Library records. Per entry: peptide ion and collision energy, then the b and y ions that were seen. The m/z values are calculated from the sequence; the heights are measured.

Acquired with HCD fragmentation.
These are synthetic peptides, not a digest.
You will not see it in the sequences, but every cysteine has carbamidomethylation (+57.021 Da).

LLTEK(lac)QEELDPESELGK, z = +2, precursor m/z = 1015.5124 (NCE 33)
(147.113 : 8.1)(y1+) (204.134 : 23.7)(y2+)
(227.175 : 20.4)(b2+) (317.218 : 18.2)(y3+)
(328.223 : 6.9)(b3+) (446.261 : 7.1)(y4+)
(533.293 : 19.1)(y5+) (759.388 : 100.0)(y7+)
(874.415 : 16.0)(y8+) (987.499 : 7.3)(y9+)
(1116.542 : 10.0)(y10+) (1245.584 : 17.1)(y11+)
(1373.643 : 8.2)(y12+)

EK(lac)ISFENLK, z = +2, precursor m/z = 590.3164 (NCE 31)
(147.113 : 56.2)(y1+) (260.197 : 17.0)(y2+)
(330.166 : 77.0)(b2+) (374.240 : 36.6)(y3+)
(443.250 : 42.5)(b3+) (503.282 : 21.0)(y4+)
(517.264 : 8.9)(b8++) (525.795 : 1.1)(y8++)
(650.351 : 37.1)(y5+) (677.350 : 2.3)(b5+)
(737.383 : 100.0)(y6+) (806.393 : 1.0)(b6+)
(850.467 : 79.5)(y7+)

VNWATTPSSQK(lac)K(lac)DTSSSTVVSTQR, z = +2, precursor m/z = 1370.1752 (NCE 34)
(175.119 : 49.5)(y1+) (214.119 : 44.7)(b2+)
(400.198 : 50.7)(b3+) (404.225 : 34.6)(y3+)
(491.257 : 100.0)(y4+) (590.326 : 48.1)(y5+)
(964.506 : 26.2)(y9+) (1034.014 : 31.6)(y18++)
(1051.538 : 40.3)(y10+) (1152.585 : 79.9)(y11+)
(1267.612 : 61.7)(y12+) (1467.729 : 58.1)(y13+)

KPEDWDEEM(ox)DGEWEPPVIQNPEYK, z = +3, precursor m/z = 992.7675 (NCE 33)
(147.113 : 12.1)(y1+) (226.155 : 7.2)(b2+)
(310.176 : 38.6)(y2+) (355.198 : 4.7)(b3+)
(470.225 : 10.6)(b4+) (536.271 : 46.5)(y4+)
(544.293 : 19.3)(y9++) (592.819 : 83.5)(y10++)
(650.314 : 22.6)(y5+) (656.304 : 10.1)(b5+)
(739.275 : 5.1)(b12++) (771.331 : 16.3)(b6+)
(778.373 : 15.2)(y6+) (891.457 : 24.2)(y7+)
(900.373 : 16.0)(b7+) (990.525 : 9.6)(y8+)
(1029.416 : 11.3)(b8+) (1087.578 : 35.1)(y9+)
(1176.451 : 5.7)(b9+) (1184.631 : 100.0)(y10+)
(1291.478 : 7.9)(b10+) (1313.674 : 8.7)(y11+)
(1477.542 : 25.4)(b12+) (1663.622 : 3.7)(b13+)
(1792.664 : 6.8)(b14+)

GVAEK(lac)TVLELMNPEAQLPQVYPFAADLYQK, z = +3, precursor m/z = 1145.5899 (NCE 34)
(147.113 : 8.7)(y1+) (157.097 : 5.0)(b2+)
(228.134 : 12.0)(b3+) (275.171 : 11.4)(y2+)
(357.177 : 8.8)(b4+) (438.235 : 14.9)(y3+)
(551.319 : 19.2)(y4+) (557.293 : 18.3)(b5+)
(658.341 : 9.4)(b6+) (666.346 : 13.5)(y5+)
(737.383 : 16.0)(y6+) (757.409 : 12.7)(b7+)
(808.420 : 19.1)(y7+) (999.536 : 18.9)(b9+)
(1052.541 : 100.0)(y9+) (1112.620 : 12.7)(b10+)
(1215.604 : 40.0)(y10+) (1314.673 : 15.8)(y11+)
(1539.784 : 54.5)(y13+) (1539.797 : 54.5)(y26++)

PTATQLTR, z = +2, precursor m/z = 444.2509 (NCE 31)
(175.119 : 39.5)(y1+) (199.108 : 33.6)(b2+)
(270.145 : 5.5)(b3+) (276.167 : 6.3)(y2+)
(309.682 : 1.5)(y5++) (389.251 : 7.9)(y3+)
(395.725 : 1.4)(y7++) (499.251 : 3.8)(b5+)
(517.309 : 11.0)(y4+) (612.335 : 3.0)(b6+)
(618.357 : 31.2)(y5+) (689.394 : 92.5)(y6+)
(790.442 : 100.0)(y7+)

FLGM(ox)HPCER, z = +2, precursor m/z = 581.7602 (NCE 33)
(175.119 : 70.5)(y1+) (261.160 : 62.7)(b2+)
(318.181 : 100.0)(b3+) (451.684 : 50.9)(y7++)

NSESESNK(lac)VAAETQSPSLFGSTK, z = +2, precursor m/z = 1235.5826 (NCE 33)
(147.113 : 10.2)(y1+) (202.082 : 19.6)(b2+)
(248.160 : 6.8)(y2+) (331.125 : 13.8)(b3+)
(335.193 : 6.6)(y3+) (392.214 : 33.3)(y4+)
(418.157 : 7.1)(b4+) (539.282 : 40.2)(y5+)
(634.231 : 11.8)(b6+) (652.366 : 6.3)(y6+)
(748.274 : 11.4)(b7+) (836.451 : 100.0)(y8+)
(923.483 : 60.6)(y9+) (948.391 : 26.6)(b8+)
(1051.542 : 8.3)(y10+) (1152.589 : 41.9)(y11+)
(1281.632 : 23.1)(y12+) (1352.669 : 42.5)(y13+)
(1423.706 : 72.0)(y14+) (1522.775 : 25.4)(y15+)

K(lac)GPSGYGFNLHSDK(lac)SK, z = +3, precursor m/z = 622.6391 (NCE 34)
(147.113 : 23.1)(y1+) (234.145 : 24.2)(y2+)
(258.145 : 58.2)(b2+) (355.198 : 10.2)(b3+)
(387.193 : 25.3)(y6++) (434.261 : 34.0)(y3+)
(442.230 : 3.7)(b4+) (443.735 : 4.7)(y7++)
(499.251 : 6.5)(b5+) (500.757 : 8.9)(y8++)
(549.288 : 18.8)(y4+) (574.291 : 7.9)(y9++)
(602.801 : 35.4)(y10++) (636.320 : 83.3)(y5+)
(659.315 : 2.5)(b12++) (684.333 : 26.7)(y11++)
(712.844 : 50.9)(y12++) (719.336 : 5.4)(b7+)
(756.360 : 74.3)(y13++) (773.379 : 100.0)(y6+)
(804.886 : 61.7)(y14++) (833.397 : 40.3)(y15++)
(866.404 : 4.7)(b8+) (886.463 : 33.4)(y7+)
(980.447 : 3.7)(b9+) (1000.506 : 38.5)(y8+)
(1093.531 : 2.9)(b10+) (1147.574 : 16.2)(y9+)
(1204.596 : 56.4)(y10+) (1367.659 : 12.2)(y11+)
(1424.680 : 11.9)(y12+) (1432.649 : 4.1)(b13+)
(1511.713 : 17.0)(y13+)

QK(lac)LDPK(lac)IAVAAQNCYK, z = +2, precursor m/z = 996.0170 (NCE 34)
(147.113 : 7.1)(y1+) (310.176 : 9.6)(y2+)
(329.182 : 100.0)(b2+) (442.266 : 29.1)(b3+)
(519.795 : 2.3)(b8++) (557.293 : 15.1)(b4+)
(654.346 : 5.4)(b5+) (854.462 : 5.4)(b6+)
(967.546 : 6.4)(b7+) (1038.583 : 4.3)(b8+)

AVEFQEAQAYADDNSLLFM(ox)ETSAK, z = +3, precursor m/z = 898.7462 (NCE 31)
(147.113 : 49.3)(y1+) (171.113 : 84.6)(b2+)
(218.150 : 14.6)(y2+) (300.155 : 43.0)(b3+)
(305.182 : 39.2)(y3+) (447.224 : 6.4)(b4+)
(471.734 : 1.1)(y8++) (535.272 : 16.3)(y5+)
(575.282 : 21.7)(b5+) (682.308 : 28.0)(y6+)
(704.325 : 16.3)(b6+) (775.362 : 22.1)(b7+)
(829.376 : 100.0)(y7+) (896.409 : 1.9)(y16++)
(903.421 : 35.3)(b8+) (942.460 : 47.5)(y8+)
(974.458 : 4.2)(b9+) (1055.544 : 8.9)(y9+)
(1137.521 : 12.0)(b10+) (1256.619 : 2.6)(y11+)
(1323.585 : 2.3)(b12+) (1486.673 : 2.5)(y13+)
(1557.710 : 11.5)(y14+) (1720.773 : 2.2)(y15+)

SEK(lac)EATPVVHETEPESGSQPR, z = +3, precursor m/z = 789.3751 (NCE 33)
(175.119 : 88.1)(y1+) (217.082 : 19.8)(b2+)
(272.172 : 8.2)(y2+) (417.198 : 67.3)(b3+)
(429.209 : 12.7)(y8++) (487.262 : 10.9)(y4+)
(544.284 : 8.2)(y5+) (546.241 : 15.5)(b4+)
(631.316 : 27.3)(y6+) (677.305 : 49.4)(y12++)
(726.839 : 15.7)(y13++) (760.358 : 9.1)(y7+)
(824.900 : 68.7)(y15++) (857.411 : 100.0)(y8+)
(875.424 : 20.0)(y16++) (910.942 : 20.6)(y17++)
(975.464 : 35.1)(y18++) (986.454 : 19.5)(y9+)
(1075.522 : 15.8)(y19++) (1087.501 : 59.4)(y10+)
(1216.544 : 62.0)(y11+) (1353.603 : 66.0)(y12+)
(1452.671 : 13.0)(y13+)

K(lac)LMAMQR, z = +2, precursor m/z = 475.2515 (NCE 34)
(175.119 : 19.5)(y1+) (303.178 : 4.2)(y2+)
(314.207 : 11.8)(b2+) (388.196 : 1.8)(b6++)
(434.218 : 7.7)(y3+) (445.248 : 6.3)(b3+)
(505.255 : 27.7)(y4+) (516.285 : 1.1)(b4+)
(636.296 : 100.0)(y5+) (749.380 : 38.9)(y6+)

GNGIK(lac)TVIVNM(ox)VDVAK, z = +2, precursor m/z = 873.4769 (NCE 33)
(147.113 : 30.1)(y1+) (172.072 : 32.0)(b2+)
(218.150 : 28.1)(y2+) (229.093 : 89.0)(b3+)
(317.218 : 17.3)(y3+) (342.177 : 19.8)(b4+)
(432.245 : 33.5)(y4+) (531.314 : 16.8)(y5+)
(542.293 : 11.8)(b5+) (678.349 : 13.7)(y6+)
(792.392 : 49.6)(y7+) (855.493 : 9.4)(b8+)
(891.460 : 69.1)(y8+) (1004.544 : 100.0)(y9+)
(1103.613 : 64.1)(y10+) (1204.661 : 95.3)(y11+)
(1404.777 : 51.3)(y12+)